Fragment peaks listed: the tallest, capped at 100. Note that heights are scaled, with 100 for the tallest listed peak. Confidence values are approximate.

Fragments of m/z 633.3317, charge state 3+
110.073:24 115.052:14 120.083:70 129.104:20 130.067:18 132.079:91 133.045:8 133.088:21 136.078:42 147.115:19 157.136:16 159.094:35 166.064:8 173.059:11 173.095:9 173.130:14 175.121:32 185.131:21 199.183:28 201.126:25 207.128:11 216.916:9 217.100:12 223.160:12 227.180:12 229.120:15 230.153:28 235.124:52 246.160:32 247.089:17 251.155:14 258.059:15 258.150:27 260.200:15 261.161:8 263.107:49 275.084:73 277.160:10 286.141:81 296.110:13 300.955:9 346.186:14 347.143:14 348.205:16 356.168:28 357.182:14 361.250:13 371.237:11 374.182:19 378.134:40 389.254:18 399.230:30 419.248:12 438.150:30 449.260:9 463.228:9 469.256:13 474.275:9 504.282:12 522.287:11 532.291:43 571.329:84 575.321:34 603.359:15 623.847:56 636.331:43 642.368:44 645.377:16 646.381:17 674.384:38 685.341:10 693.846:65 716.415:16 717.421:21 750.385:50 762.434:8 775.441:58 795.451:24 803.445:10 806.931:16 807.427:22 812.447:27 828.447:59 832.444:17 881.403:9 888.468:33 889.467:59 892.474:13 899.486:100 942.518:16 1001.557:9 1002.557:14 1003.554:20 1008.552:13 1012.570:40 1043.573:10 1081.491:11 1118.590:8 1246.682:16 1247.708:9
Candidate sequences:
- NC[+57.0215]YLTPHIAWAPVEAR [fairly high]
Mods: carbamidomethylation on C2 | Formula: C86H128N24O23S | Calculated monoisotopic mass: 1896.9305 Da | Precursor neutral mass: 1896.973 Da
Explained peaks:
| m/z | ion |
|---|---|
| 899.486 | y8 |
| 571.329 | y5 |
| 275.084 | b2 |
| 828.447 | y7 |
| 623.847 | y11++ |
| 642.368 | y6 |
| 136.078 | imm Y |
| 1012.570 | y9 |
| 159.094 | imm W |
| 575.321 | y10++ |
| 246.160 | y2 |
| 175.121 | y1 |
| 438.150 | b3 |
| 812.447 | y14++ |
| 110.073 | imm H |
| 247.089 | a2 |
| 1246.682 | y11 |
| 348.205 | PHI internal |
| 258.059 | b2-NH3 |
| 419.248 | PHIA internal |
| 803.445 | y14-H2O++ |
| 277.160 | y5-H2O++ |
| 449.260 | LTPH internal |
| 474.275 | y4 |
| 133.045 | imm C(cam) |

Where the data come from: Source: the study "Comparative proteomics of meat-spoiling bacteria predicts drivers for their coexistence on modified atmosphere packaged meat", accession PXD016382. Conditions of this sample: material: bacterial cells; medium: meat simulation medium; time: exponential growth phase. Proteins were digested with trypsin. Tandem mass spectra were obtained on Q Exactive HF-X by means of HCD fragmentation.